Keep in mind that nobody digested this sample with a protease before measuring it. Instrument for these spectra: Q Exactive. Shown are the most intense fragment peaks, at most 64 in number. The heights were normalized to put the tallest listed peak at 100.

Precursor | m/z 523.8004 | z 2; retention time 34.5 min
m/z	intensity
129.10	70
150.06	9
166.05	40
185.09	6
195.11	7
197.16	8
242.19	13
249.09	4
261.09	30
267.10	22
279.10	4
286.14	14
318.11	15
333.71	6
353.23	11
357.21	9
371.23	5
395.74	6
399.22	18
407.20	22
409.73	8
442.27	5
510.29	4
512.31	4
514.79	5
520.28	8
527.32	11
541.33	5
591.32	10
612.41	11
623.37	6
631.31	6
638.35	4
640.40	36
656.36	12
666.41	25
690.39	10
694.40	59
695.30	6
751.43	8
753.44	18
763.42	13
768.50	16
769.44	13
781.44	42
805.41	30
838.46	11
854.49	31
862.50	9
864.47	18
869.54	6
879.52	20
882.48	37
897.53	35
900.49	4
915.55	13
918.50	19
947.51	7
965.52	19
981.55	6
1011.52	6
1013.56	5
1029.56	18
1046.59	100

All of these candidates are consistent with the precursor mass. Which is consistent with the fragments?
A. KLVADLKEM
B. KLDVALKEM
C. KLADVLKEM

Option B, KLDVALKEM. The b and y ion matches total 11 for A, 14 for B and 11 for C.

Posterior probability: 99%
Annotation: {"y1": 150.06, "y2": 279.10, "y3": 407.20, "y4": 520.28, "y5": 591.32, "y6": 690.39, "y7": 805.41, "y8": 918.50, "b2": 242.19, "b3": 357.21, "b5": 527.32, "b6": 640.40, "b7": 768.50, "b8": 897.53, "y2-18": 261.09, "y8-18": 900.49, "b5-17": 510.29, "b6-17": 623.37, "b8-18": 879.52, "a6": 612.41, "a8": 869.54, "precursor-18^2": 514.79, "precursor": 1046.59, "internal DVA": 286.14, "internal LKE": 371.23, "internal LDVA": 399.22, "internal ALKE": 442.27}